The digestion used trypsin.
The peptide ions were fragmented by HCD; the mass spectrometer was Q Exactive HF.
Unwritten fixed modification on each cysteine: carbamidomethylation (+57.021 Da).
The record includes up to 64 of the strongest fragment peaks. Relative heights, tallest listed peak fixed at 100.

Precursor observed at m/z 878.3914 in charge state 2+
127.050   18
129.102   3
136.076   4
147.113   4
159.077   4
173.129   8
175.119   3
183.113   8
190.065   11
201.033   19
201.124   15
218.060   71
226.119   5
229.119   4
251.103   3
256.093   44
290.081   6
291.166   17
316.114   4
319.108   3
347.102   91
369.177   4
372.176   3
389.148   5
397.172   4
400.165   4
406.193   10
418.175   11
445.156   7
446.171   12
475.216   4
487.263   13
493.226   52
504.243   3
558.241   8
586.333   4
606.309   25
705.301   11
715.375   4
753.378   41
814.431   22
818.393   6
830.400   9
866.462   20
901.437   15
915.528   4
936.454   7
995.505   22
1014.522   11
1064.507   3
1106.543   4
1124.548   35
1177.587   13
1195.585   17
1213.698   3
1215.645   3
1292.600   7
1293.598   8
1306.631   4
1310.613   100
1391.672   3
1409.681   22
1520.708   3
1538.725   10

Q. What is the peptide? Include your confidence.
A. GCEVN[Deamidated]AEEIFISDGSK
Estimated probability: 99%

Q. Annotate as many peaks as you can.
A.
y1-H2O 129.10
y1 147.11
int(IS-CO) 173.13
int(IS-H2O) 183.11
a2 190.07
int(IS) 201.12
b2 218.06
int(EV) 229.12
int(CE) 290.08
y3 291.17
int(N[Deamidated]AE) 316.11
a3 319.11
b3 347.10
int(EEI) 372.18
int(CEV) 389.15
y4 406.19
a4 418.18
int(N[Deamidated]AEE) 445.16
b4 446.17
y5-H2O 475.22
y5 493.23
y6 606.31
y7 753.38
y8 866.46
y9 995.51
y10-H2O 1106.54
y10 1124.55
y11 1195.59
y12-H2O 1292.60
y12-H2O+i 1293.60
y12 1310.61
y13-H2O 1391.67
y13 1409.68
y14-H2O 1520.71
y14 1538.73

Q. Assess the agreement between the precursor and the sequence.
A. Calculated m/z: 878.3907; error: +0.8 ppm.

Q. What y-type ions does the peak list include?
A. y1, y3, y4, y5, y6, y7, y8, y9, y10, y11, y12, y13 and y14.

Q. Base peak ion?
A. The ion y12 gives the peak at m/z 1310.613; it corresponds to the last 12 residues (NAEEIFISDGSK), charge 1+.